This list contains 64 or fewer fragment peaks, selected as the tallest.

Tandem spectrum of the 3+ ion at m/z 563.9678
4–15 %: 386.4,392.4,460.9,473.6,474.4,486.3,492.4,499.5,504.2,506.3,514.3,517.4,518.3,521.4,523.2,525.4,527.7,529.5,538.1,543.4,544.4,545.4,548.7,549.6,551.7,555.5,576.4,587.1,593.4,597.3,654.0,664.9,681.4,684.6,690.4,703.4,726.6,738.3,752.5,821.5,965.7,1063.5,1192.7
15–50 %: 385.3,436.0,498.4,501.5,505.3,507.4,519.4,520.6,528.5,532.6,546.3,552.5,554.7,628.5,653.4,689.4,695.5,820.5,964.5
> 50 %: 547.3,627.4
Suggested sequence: LDSM[+15.9949]ILMSGVELPIR (98%)
Formula: C73H128N18O23S2 | Theoretical neutral mass: 1688.8841 Da | Error: -1.5 ppm | Matched intensity: 36% | Backbone bonds with an ion: 8 of 14 | Precursor neutral mass: 1688.882 Da | Order taken from the database: L1-I5, P13-R15
Peak assignments:
385.3 → y3
386.4 → y3 isotope
392.4 → y7^2
436.0 → y8^2
498.4 → y4
499.5 → y4 isotope
501.5 → y9^2
532.6 → b10^2
576.4 → b5
627.4 → y5
628.5 → y5 isotope
653.4 → b12^2
689.4 → b6
726.6 → y6
820.5 → b7
821.5 → b7 isotope
964.5 → b9
965.7 → b9 isotope
1063.5 → b10

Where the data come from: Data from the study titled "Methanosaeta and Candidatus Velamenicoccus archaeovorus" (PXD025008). Sample details: run type: fraction series; organism: Methanosaeta and Candidatus Velamenicoccus archaeovorus (enrichment culture); material: cells; medium: methanogenic medium with limonene as carbon source; fraction: gel slice 01. Cleaved with trypsin. The measurements used LTQ Orbitrap Velos as the mass spectrometer and CID for fragmentation. Low-resolution MS/MS; allow 0.5 m/z on fragment masses.